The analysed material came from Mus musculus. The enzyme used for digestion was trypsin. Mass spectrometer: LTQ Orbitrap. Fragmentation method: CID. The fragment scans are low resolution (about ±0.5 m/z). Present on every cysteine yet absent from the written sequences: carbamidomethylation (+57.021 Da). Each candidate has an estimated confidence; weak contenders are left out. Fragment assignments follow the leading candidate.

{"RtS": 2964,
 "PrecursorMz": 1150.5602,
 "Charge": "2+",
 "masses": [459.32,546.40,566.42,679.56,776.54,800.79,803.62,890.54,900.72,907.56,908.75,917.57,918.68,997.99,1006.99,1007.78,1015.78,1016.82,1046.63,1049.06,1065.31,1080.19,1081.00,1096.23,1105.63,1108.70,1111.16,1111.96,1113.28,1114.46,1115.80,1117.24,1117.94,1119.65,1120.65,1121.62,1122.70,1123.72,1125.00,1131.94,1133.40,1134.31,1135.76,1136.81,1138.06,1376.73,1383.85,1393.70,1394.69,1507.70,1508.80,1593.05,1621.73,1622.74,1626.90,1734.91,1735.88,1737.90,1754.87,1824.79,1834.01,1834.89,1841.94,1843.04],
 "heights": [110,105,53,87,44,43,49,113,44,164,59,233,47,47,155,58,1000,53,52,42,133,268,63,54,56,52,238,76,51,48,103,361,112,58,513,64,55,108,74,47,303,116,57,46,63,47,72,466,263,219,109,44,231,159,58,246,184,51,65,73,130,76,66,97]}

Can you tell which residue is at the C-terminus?
Lysine, K.

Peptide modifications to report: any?
No, nothing to report.

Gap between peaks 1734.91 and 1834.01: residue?
Observed difference: 99.10. Matching residue: valine (V). Residue mass: 99.07.

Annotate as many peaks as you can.
459.32 = y5; 546.40 = y6; 803.62 = y8; 917.57 = y9; 1046.63 = y10; 1133.40 = y11; 1393.70 = y13; 1507.70 = y14; 1621.73 = y15; 1734.91 = y16; 1834.01 = y17; 1015.78 = y19++; 1065.31 = y20++; 566.42 = b6; 679.56 = b7; 907.56 = b9; 1383.85 = b13; 1626.90 = b15; 1754.87 = b16; 1841.94 = b17; 1376.73 = y13-NH3; 776.54 = b8-NH3; 890.54 = b9-NH3; 1737.90 = b16-NH3; 908.75 = b9 isotope; 918.68 = y9 isotope; 1134.31 = y11 isotope; 1394.69 = y13 isotope; 1508.80 = y14 isotope; 1622.74 = y15 isotope; 1735.88 = y16 isotope; 1834.89 = y17 isotope

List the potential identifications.
GNVPVVLNNPYSENEQSPASGK
ID confidence: almost certain

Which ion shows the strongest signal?
m/z 1015.78, ion y19++, the last 19 residues (PVVLNNPYSENEQSPASGK), charge 2+.

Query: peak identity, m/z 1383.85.
That peak, m/z 1383.85, is b13: the first 13 residues (GNVPVVLNNPYSE), charge 1+.